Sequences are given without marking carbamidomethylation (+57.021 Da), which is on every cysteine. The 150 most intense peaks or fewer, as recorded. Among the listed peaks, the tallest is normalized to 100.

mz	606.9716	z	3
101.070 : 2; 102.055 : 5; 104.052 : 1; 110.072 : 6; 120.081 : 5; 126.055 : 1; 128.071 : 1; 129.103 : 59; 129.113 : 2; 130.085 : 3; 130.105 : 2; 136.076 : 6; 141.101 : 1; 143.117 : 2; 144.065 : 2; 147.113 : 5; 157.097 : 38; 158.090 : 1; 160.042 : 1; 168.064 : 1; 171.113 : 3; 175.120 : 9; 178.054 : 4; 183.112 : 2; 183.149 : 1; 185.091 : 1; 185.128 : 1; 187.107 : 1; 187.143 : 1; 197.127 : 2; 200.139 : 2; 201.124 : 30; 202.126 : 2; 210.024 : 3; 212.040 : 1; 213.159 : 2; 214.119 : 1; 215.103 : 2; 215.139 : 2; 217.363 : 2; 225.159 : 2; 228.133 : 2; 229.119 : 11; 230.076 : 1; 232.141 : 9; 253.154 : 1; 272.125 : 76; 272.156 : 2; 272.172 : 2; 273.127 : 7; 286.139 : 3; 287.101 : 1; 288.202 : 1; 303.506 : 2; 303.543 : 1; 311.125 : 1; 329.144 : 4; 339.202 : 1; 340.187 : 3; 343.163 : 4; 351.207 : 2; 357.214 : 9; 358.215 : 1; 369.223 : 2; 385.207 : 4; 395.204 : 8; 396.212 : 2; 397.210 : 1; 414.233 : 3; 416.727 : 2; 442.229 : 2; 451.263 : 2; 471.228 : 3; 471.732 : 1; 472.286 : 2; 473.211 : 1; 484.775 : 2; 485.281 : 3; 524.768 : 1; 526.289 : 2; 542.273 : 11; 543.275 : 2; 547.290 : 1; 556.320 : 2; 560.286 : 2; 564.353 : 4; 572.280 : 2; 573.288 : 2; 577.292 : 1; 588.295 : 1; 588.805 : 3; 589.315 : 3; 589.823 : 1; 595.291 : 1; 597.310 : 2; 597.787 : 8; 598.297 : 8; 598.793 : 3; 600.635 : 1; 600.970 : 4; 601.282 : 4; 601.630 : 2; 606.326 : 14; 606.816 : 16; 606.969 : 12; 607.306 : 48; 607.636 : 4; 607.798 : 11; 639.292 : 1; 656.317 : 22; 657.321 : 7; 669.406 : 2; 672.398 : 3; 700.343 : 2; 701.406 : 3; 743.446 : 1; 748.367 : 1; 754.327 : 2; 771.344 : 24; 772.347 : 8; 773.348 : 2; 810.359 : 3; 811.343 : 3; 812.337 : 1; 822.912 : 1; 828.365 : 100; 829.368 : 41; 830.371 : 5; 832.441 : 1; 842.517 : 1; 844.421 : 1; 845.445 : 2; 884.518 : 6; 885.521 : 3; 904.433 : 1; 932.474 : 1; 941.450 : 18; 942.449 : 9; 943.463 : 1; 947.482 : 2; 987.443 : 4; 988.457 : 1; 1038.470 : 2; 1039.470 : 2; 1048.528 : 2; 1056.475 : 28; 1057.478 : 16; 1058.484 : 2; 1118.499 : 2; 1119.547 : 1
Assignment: SRNDQVATDMHLYLR, 90%
Molecular formula: C76H123N25O25S
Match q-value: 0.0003
Residues the ladder does not order: S1-D4, Q5-V6
Interpreted peaks:
606.969	p+++
175.120	y1
136.076	immonium Y
110.072	immonium H
601.282	p-NH3+++
564.353	y4
600.970	p-H2O+++
987.443	b9
701.406	y5
1118.499	b10
560.286	y9++
351.207	y5++
129.113	immonium R
101.070	immonium Q
947.482	y7
451.263	y3
416.727	y6++
700.343	b6
1048.528	y8
104.052	immonium M
822.912	b14++
832.441	y6
1119.547	y9
524.768	y8++
473.211	b4
158.090	y1-NH3
288.202	y2

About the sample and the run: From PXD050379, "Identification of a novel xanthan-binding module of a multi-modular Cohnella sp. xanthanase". Taxonomy: Cohnella sp. Experimental condition: strain: 56 VKM B-36720; genome: JAZDQE000000000; material: culture supernatant (secretome); extract: in-gel tryptic digest. Enzymatic digestion was performed using trypsin. Mass spectrometer Q Exactive HF, fragmentation HCD.